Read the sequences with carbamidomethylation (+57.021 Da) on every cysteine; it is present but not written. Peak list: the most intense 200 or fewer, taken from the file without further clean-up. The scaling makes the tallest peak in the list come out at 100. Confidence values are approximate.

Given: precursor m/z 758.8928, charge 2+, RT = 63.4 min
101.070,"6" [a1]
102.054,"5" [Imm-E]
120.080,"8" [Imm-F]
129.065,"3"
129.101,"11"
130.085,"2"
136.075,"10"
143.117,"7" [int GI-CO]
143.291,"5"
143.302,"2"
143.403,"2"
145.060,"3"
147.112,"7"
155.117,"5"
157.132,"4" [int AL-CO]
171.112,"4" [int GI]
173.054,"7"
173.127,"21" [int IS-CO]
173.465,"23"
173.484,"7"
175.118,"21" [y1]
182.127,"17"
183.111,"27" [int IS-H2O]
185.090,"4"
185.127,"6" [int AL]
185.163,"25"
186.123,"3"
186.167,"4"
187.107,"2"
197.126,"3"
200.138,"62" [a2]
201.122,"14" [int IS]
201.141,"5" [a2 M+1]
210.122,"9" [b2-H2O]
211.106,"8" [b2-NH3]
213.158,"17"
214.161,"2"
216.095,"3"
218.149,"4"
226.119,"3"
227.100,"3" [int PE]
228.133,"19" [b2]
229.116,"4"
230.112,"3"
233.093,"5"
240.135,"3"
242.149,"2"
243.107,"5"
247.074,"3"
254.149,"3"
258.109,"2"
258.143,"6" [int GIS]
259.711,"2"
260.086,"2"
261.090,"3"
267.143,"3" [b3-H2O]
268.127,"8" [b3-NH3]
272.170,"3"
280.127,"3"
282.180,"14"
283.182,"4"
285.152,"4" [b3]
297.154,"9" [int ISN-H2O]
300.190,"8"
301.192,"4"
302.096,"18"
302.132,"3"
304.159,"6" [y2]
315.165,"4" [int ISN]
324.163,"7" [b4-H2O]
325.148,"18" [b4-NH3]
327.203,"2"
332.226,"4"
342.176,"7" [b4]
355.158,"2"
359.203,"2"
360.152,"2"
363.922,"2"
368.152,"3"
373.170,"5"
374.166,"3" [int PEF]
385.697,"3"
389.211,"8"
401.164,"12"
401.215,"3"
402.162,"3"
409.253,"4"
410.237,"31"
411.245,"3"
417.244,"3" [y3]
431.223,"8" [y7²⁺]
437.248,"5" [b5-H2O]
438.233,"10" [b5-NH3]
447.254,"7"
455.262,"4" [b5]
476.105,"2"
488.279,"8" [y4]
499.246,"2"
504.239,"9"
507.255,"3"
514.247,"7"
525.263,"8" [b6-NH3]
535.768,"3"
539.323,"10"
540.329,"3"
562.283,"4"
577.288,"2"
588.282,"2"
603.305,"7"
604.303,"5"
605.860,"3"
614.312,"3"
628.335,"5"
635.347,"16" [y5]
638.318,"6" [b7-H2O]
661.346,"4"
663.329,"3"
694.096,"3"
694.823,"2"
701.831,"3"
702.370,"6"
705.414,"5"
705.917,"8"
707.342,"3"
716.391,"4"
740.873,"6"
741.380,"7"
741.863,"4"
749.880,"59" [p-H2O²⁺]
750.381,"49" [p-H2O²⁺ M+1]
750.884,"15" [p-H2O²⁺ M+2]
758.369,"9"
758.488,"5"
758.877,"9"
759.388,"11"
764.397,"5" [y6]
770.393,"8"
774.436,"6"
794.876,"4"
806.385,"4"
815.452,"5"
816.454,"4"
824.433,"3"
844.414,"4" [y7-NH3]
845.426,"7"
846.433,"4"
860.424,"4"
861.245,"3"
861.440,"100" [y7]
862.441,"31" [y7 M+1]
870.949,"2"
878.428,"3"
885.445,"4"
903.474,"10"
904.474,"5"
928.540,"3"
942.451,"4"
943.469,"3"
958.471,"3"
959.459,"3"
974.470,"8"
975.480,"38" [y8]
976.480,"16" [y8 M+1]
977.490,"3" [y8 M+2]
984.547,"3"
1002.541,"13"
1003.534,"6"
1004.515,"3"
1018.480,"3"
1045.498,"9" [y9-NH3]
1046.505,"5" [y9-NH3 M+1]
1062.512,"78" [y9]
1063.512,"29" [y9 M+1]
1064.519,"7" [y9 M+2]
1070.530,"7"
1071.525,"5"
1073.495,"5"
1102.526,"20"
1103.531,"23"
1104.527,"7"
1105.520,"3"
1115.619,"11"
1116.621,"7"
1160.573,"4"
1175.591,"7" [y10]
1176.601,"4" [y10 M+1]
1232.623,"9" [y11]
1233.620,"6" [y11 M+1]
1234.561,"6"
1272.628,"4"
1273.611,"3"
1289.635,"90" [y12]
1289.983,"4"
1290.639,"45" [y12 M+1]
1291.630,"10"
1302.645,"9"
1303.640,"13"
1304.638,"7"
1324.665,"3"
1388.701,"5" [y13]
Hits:
#1 QVGGISNPEFALER 99%
Modifications: none
Molecular formula: C66H105N19O22
Calculated mass: 1515.7682 Da
Mass error: +1.9 ppm
Bond coverage: 13 of 13
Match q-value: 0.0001
Observed mass: 1515.771 Da
Stretches of unproven order: none
Looks chimeric with: LVSIGAEEIVDGNAK [z=2] - 147.112: y1, 213.158: b2, 218.149: y2, 300.190: b3, 389.211: y4, 504.239: y5, 603.305: y6, 716.391: y7, 845.426: y8, 974.470: y9, 1102.526: y11, 1302.645: y13

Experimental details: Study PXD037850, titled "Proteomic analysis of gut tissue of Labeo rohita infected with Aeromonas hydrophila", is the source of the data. Sample origin: Labeo rohita. Recorded for this sample: material: intestine tissue; treatment: vehicle (PBS injection); time: 48 hours post infection. The digesting enzyme was trypsin. Fragmentation was carried out by HCD, with Orbitrap Fusion as the instrument.